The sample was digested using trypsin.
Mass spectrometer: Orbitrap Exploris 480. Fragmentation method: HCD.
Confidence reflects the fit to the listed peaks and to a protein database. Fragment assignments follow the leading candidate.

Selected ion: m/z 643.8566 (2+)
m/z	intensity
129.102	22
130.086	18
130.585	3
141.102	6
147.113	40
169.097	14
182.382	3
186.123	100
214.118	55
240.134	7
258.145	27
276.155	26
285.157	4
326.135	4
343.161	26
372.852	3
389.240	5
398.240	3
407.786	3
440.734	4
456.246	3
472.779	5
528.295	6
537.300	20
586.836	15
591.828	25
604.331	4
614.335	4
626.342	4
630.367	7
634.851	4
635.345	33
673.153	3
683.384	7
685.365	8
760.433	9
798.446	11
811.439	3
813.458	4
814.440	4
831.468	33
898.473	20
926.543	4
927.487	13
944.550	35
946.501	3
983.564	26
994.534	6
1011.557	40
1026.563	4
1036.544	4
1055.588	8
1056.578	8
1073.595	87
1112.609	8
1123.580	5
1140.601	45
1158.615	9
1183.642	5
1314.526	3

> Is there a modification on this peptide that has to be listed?
No.

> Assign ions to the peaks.
147.113: y1 +K, 276.155: y2 +E, 604.331: y5 +EKA, 760.433: y6 +R, 1073.595: y9 +AIE, 537.300: y9^2+, 214.118: b2 +VN, 285.157: b3 +A, 398.240: b4 +I, 683.384: b6 +ER, 1011.557: b9 +EKA, 1140.601: b10 +E, 129.102: y1-18, 130.086: y1-17, 258.145: y2-18, 1055.588: y9-18, 1056.578: y9-17, 528.295: y9-18^2+, 994.534: b9-17, 1123.580: b10-17, 186.123: a2, 983.564: a9, 1112.609: a10, 634.851: p-18^2+, 635.345: p-17^2+

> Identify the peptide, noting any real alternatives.
VNAIEREKAEK 95%

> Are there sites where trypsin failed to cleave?
Total missed: 2 (after R6 and K8).

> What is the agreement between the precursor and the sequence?
Since the calculated m/z is 643.8568, the error works out to -0.3 ppm.

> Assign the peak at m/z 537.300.
m/z 537.300 is y9^2+: the last 9 residues (AIEREKAEK), charge 2+.